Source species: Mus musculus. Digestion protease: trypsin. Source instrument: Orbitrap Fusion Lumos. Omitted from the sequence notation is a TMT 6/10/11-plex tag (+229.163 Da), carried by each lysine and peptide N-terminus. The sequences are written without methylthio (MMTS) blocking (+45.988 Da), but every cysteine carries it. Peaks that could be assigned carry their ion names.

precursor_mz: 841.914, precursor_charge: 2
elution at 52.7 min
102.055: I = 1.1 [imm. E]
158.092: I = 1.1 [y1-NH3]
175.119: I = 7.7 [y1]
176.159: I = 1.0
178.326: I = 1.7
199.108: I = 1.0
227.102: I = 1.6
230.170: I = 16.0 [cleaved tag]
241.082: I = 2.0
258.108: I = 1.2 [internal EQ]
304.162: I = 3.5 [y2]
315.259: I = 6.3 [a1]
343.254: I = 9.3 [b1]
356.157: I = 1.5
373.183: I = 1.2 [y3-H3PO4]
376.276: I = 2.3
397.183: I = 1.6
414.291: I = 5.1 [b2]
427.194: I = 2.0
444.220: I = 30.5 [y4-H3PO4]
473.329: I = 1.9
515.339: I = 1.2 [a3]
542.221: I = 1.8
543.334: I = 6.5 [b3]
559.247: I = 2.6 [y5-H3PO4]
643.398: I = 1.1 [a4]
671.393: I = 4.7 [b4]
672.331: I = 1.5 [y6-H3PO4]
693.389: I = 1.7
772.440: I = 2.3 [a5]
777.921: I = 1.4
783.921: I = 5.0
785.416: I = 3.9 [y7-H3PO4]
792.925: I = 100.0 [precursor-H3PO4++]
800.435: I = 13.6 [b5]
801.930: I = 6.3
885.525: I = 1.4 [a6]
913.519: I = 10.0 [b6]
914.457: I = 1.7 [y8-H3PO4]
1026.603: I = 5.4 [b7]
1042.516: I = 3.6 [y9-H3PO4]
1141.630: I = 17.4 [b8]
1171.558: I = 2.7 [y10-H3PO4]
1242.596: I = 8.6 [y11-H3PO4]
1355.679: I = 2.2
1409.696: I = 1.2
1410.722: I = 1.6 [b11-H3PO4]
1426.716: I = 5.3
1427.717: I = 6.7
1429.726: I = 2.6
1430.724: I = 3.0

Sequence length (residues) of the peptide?
Residues: 12.

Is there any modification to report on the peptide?
Yes, record phosphorylation on S10.

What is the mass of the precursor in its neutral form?
The neutral mass is 1681.813 Da, from (m/z − 1.00728) × 2.

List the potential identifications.
IAEQELLDAS[+79.9663]ER
Certainty: secure

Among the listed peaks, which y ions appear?
y1 and y2.